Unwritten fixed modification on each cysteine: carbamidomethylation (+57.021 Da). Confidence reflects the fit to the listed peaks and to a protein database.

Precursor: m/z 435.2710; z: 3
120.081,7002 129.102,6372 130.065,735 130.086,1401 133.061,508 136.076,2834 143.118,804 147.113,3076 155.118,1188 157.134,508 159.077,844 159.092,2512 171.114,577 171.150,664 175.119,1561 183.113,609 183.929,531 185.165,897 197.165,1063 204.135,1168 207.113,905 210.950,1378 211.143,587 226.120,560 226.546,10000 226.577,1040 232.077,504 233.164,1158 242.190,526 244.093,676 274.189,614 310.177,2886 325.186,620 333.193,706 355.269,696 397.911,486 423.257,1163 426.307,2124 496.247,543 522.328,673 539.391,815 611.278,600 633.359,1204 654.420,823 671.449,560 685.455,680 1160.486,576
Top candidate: KILALDQVIYK 0.99
Modified residues: none | Calculated monoisotopic mass: 1302.7911 Da | Precursor mass error: +0.0 ppm | Backbone bonds with an ion: 9 of 10 | From protein: Radical SAM-linked protein (Ferpe_0329, H9UAC7) | Precursor neutral mass: 1302.791 Da
Labelled peaks:
* 129.102 = y1-H2O
* 147.113 = y1
* 310.177 = y2
* 136.076 = imm. Y
* 426.307 = b4
* 130.086 = y1-NH3
* 633.359 = y5-NH3
* 423.257 = y3
* 654.420 = b6
* 539.391 = b5
* 355.269 = b3
* 522.328 = y4
* 242.190 = b2

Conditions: The material is from Fervidobacterium pennivorans DSM 9078. Conditions of this sample: strain: DSM 9078; genome: CP003260. The protein sample was treated with trypsin for digestion. MS instrument: Orbitrap Exploris 480.